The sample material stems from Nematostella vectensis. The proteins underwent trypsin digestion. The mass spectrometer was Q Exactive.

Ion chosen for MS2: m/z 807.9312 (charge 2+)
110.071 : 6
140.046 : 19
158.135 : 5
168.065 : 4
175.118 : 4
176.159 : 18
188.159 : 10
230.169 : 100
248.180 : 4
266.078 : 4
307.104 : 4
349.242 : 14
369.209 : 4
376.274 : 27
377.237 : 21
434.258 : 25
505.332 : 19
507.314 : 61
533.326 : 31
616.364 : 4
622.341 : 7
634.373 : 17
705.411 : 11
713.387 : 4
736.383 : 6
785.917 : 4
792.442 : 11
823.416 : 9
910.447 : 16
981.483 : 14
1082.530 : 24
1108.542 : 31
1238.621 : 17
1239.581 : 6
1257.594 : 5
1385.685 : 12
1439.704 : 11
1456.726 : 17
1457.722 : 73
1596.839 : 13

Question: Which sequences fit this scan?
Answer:
  (tmt)-FGVTASSNDMK(tmt) 99%

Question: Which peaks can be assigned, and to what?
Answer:
230.169 whole tag
349.242 a1
376.274 y1
377.237 b1
434.258 b2
505.332 a3
507.314 y2
533.326 b3
616.364 b4-18
622.341 y3
634.373 b4
705.411 b5
736.383 y4
792.442 b6
823.416 y5
910.447 y6
981.483 y7
1082.530 y8
1108.542 b9
1238.621 y10
1239.581 b10